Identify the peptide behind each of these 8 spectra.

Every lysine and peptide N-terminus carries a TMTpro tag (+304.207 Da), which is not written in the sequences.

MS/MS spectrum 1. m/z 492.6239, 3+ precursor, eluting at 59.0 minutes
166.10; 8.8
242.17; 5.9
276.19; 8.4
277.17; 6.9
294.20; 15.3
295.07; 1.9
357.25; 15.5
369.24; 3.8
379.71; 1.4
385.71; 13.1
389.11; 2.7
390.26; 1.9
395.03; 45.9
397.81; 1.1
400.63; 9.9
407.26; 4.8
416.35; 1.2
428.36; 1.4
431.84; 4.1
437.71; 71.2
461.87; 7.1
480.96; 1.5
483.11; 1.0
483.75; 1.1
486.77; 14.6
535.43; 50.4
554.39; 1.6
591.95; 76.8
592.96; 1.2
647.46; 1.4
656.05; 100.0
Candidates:
1) KGQM[Oxidation]IQF (99%)
Molecular formula: C54[13C]14H112N12[15N]4O17S; Explained intensity: 60%; Precursor neutral mass: 1474.850 Da; Order not shown by the fragments: G2-Q3
Annotated peaks: 656.05 (b6++) | 591.95 (b5++) | 535.43 (b4++) | 294.20 (y2) | 486.77 (precursor-H2O+++) | 166.10 (y1) | 276.19 (y2-H2O) | 461.87 (b3++) | 407.26 (y3) | 369.24 (b1++)

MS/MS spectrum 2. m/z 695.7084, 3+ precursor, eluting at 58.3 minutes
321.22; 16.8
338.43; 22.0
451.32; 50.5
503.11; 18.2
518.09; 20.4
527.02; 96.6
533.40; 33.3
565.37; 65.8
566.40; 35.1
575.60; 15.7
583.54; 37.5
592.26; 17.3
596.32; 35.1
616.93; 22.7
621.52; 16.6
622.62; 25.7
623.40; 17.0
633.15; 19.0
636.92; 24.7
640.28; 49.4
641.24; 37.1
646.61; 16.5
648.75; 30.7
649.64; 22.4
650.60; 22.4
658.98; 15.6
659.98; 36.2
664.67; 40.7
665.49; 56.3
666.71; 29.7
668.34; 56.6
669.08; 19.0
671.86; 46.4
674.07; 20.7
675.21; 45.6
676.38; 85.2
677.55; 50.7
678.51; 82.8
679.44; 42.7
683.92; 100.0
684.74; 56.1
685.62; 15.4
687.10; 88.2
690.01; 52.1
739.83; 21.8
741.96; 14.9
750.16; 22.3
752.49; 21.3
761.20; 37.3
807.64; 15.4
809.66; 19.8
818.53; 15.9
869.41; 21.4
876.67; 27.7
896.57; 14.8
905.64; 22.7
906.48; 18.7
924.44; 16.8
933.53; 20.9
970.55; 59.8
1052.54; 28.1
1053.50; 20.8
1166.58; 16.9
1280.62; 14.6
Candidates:
1) EVDEQM[Oxidation]LNIQNK (90%)
Molecular formula: C76[13C]14H151N19[15N]4O30S; Explained intensity: 23%; Precursor neutral mass: 2084.103 Da; Order not shown by the fragments: E1-V2, D3-Q5, I9-Q10
Annotated peaks: 527.02 (b6++) | 565.37 (y2) | 690.01 (precursor-H2O+++) | 451.32 (y1) | 640.28 (b8++) | 583.54 (b7++) | 761.20 (b10++) | 533.40 (b2) | 1052.54 (b6) | 905.64 (b5) | 1053.50 (b6 isotope)

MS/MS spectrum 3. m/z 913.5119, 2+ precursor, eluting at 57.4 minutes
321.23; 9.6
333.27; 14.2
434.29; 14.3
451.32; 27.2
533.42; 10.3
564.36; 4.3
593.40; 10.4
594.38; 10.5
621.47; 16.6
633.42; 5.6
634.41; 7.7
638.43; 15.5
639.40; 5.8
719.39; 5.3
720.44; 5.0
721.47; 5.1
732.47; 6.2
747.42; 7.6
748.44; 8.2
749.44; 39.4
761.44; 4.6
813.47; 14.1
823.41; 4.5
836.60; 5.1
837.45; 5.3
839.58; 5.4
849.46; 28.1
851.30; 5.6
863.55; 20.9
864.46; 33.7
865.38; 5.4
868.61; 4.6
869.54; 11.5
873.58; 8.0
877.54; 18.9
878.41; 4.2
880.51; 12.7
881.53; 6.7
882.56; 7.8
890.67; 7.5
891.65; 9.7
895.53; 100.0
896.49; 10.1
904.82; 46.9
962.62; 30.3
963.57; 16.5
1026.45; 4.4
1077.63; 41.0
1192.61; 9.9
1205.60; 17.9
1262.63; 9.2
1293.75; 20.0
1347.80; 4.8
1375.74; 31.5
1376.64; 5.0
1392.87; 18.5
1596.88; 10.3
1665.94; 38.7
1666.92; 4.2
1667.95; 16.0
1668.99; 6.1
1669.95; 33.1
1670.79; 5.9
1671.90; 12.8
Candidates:
1) EVTDDVNQGLK (99%)
Molecular formula: C66[13C]14H134N16[15N]4O27; Explained intensity: 48%; Precursor neutral mass: 1825.009 Da; Order not shown by the fragments: N7-Q8
Annotated peaks: 904.82 (precursor-H2O++) | 1077.63 (y7) | 749.44 (b4 or y4) | 864.46 (b5) | 1375.74 (b10) | 962.62 (y6) | 451.32 (y1) | 863.55 (y5) | 1293.75 (y9) | 1392.87 (y10) | 1205.60 (b8) | 621.47 (y3) | 963.57 (b6) | 638.43 (y9-H2O++) | 434.29 (b1) | 533.42 (b2) | 1192.61 (y8) | 1262.63 (b9) | 634.41 (b3) | 732.47 (y4-NH3) | 865.38 (b5 isotope) | 721.47 (a4) | 1376.64 (b10 isotope) | 1347.80 (a10) | 564.36 (y2)

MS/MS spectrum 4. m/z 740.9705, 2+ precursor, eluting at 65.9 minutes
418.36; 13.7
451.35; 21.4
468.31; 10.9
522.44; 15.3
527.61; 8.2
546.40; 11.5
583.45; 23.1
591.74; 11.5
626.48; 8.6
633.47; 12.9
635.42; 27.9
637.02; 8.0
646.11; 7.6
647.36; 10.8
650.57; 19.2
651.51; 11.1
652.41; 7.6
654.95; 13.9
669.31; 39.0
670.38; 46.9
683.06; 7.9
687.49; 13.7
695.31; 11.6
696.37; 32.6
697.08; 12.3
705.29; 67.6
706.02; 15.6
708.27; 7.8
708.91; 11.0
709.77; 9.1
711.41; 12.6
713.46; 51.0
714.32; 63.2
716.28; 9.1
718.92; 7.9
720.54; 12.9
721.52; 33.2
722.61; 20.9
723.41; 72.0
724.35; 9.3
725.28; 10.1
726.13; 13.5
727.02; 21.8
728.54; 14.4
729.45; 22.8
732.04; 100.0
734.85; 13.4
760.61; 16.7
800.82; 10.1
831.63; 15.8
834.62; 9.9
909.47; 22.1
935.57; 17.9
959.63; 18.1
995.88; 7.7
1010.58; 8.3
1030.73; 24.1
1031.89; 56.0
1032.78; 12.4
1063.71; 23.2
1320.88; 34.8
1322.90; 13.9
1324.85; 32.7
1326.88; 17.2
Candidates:
1) LQTLAQAK (99%)
Molecular formula: C54[13C]14H119N13[15N]4O18; Explained intensity: 28%; Precursor neutral mass: 1479.926 Da; Order not shown by the fragments: none
Annotated peaks: 732.04 (precursor-H2O++) | 721.52 (y4) | 1030.73 (b7) | 1063.71 (y7) | 451.35 (y1) | 650.57 (y3) | 959.63 (b6) | 935.57 (y6) | 760.61 (b4) | 831.63 (b5) | 522.44 (y2) | 418.36 (b1) | 633.47 (y3-NH3) | 546.40 (b2) | 468.31 (y6++) | 647.36 (b3) | 834.62 (y5)

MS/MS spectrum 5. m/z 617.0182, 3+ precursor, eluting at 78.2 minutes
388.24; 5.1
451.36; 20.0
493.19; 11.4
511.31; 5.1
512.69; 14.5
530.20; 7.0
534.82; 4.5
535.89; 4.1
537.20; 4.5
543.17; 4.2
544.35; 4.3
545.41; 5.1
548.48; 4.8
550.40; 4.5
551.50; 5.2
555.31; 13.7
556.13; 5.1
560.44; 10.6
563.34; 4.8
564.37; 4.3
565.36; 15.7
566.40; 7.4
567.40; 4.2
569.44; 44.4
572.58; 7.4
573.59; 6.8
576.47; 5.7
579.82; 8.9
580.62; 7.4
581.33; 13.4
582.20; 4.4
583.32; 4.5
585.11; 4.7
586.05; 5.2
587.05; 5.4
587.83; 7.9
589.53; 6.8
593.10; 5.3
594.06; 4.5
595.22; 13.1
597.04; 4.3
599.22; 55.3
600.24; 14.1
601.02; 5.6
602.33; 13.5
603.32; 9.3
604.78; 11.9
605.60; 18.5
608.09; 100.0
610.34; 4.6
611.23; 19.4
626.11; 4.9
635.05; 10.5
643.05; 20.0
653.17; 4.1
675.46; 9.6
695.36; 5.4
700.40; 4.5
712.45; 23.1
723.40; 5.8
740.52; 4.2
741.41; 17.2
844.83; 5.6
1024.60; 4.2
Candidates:
1) ASLVSM[Oxidation]DIFNK (90%)
Molecular formula: C70[13C]14H139N15[15N]4O24S; Explained intensity: 29%; Precursor neutral mass: 1848.033 Da; Order not shown by the fragments: A1-L3, M6-D7
Annotated peaks: 569.44 (b8++) | 712.45 (y3) | 451.36 (y1) | 643.05 (b9++) | 611.23 (precursor-H2O+++) | 565.36 (y2) | 512.69 (b7++) | 560.44 (b8-H2O++) | 675.46 (b4) | 587.83 (y7++) | 566.40 (y2 isotope) | 576.47 (b3) | 544.35 (y6++) | 1024.60 (b7)

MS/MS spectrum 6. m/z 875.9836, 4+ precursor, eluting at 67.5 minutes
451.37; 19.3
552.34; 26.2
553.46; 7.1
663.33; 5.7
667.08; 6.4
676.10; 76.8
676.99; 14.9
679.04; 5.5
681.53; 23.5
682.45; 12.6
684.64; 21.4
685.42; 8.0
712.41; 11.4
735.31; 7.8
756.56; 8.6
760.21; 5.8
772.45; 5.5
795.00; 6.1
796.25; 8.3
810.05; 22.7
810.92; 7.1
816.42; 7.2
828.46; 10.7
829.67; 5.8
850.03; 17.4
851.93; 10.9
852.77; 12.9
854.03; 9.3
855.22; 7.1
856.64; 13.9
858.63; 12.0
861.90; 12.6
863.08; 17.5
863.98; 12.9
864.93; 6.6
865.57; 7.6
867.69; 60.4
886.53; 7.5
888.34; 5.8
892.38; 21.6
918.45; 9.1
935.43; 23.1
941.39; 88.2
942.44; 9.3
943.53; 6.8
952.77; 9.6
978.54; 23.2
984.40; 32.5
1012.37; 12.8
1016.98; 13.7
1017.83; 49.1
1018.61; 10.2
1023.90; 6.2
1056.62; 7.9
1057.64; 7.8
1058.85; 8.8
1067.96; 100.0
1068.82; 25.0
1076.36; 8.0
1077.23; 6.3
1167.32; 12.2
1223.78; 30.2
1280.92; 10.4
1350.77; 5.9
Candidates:
1) NETVAVKPAANAEETPTLNNFETK (99%)
Molecular formula: C135[13C]21H253N33[15N]6O50; Explained intensity: 37%; Precursor neutral mass: 3499.905 Da; Order not shown by the fragments: N1-V6, P8-A9, A10-N11, P16-L18
Annotated peaks: 1067.96 (b15++) | 676.10 (b7++) | 552.34 (y2) | 681.53 (y3) | 684.64 (y9++) | 451.37 (y1) | 1016.98 (b14++) | 852.77 (b11++) | 682.45 (y3 isotope) | 861.90 (y18+++) | 828.46 (y4) | 952.77 (b13++) | 918.45 (b6) | 1058.85 (b15-H2O++) | 1076.36 (y17++) | 1056.62 (y6) | 553.46 (y2 isotope) | 888.34 (b12++) | 760.21 (b9++) | 663.33 (y3-H2O)

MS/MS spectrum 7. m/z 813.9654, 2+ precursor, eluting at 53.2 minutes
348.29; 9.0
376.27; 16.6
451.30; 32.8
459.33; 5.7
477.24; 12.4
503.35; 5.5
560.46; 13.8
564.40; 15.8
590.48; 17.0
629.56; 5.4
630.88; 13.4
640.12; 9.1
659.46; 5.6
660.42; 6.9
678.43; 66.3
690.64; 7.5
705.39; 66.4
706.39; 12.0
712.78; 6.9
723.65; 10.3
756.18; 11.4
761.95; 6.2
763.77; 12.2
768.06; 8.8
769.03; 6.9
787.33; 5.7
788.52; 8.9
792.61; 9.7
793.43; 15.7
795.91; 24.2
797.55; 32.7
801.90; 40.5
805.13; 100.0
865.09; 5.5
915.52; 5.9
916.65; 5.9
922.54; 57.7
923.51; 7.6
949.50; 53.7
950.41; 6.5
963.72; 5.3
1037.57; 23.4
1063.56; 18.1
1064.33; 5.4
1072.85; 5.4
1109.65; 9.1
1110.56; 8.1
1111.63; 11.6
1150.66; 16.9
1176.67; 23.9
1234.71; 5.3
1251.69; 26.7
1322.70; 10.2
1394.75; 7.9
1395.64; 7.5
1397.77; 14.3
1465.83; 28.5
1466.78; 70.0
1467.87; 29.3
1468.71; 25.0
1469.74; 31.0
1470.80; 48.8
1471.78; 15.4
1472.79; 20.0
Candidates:
1) ATLDEDNLK (99%)
Molecular formula: C58[13C]14H121N13[15N]4O24; Explained intensity: 50%; Precursor neutral mass: 1625.916 Da; Order not shown by the fragments: none
Annotated peaks: 805.13 (precursor-H2O++) | 705.39 (b4) | 678.43 (y3) | 922.54 (y5) | 949.50 (b6) | 451.30 (y1) | 1251.69 (y8) | 1176.67 (b8) | 1037.57 (y6) | 1063.56 (b7) | 590.48 (b3) | 1150.66 (y7) | 376.27 (b1) | 564.40 (y2) | 793.43 (y4) | 477.24 (b2) | 706.39 (b4 isotope) | 348.29 (a1) | 923.51 (y5 isotope) | 660.42 (y3-H2O) | 950.41 (b6 isotope) | 459.33 (b2-H2O) | 1234.71 (y8-NH3)

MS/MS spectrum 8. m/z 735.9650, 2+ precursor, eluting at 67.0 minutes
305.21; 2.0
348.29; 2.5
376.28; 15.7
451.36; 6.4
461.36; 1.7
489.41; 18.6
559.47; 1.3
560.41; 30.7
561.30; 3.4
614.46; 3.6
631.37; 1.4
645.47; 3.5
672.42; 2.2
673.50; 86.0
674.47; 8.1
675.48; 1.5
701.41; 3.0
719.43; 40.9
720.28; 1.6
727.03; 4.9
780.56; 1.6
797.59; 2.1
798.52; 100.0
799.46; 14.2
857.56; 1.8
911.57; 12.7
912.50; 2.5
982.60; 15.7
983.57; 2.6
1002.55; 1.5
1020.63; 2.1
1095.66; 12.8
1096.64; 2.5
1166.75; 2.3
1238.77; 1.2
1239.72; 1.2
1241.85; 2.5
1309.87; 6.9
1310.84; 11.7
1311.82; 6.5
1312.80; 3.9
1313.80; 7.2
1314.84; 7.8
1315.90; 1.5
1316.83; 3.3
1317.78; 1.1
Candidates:
1) AIAIPSYK (99%)
Molecular formula: C57[13C]14H117N11[15N]4O17; Explained intensity: 76%; Precursor neutral mass: 1469.915 Da; Order not shown by the fragments: none
Annotated peaks: 798.52 (y4) | 673.50 (b4) | 560.41 (b3) | 489.41 (b2) | 376.28 (b1) | 982.60 (y6) | 799.46 (y4 isotope) | 1095.66 (y7) | 911.57 (y5) | 674.47 (b4 isotope) | 451.36 (y1) | 727.03 (precursor-H2O++) | 614.46 (y2) | 645.47 (a4) | 561.30 (b3 isotope) | 701.41 (y3) | 983.57 (y6 isotope) | 1096.64 (y7 isotope) | 348.29 (a1) | 912.50 (y5 isotope) | 1020.63 (b7) | 857.56 (b6) | 461.36 (a2)

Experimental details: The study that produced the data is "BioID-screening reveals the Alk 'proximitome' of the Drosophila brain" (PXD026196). organism=Drosophila melanogaster. The sample: material: larval brain; extract: streptavidin pull-down of biotinylated proteins. Digestion: trypsin. Fragmentation: CID; instrument: Orbitrap Fusion Lumos. MS2 resolution: low (0.5 m/z tolerance).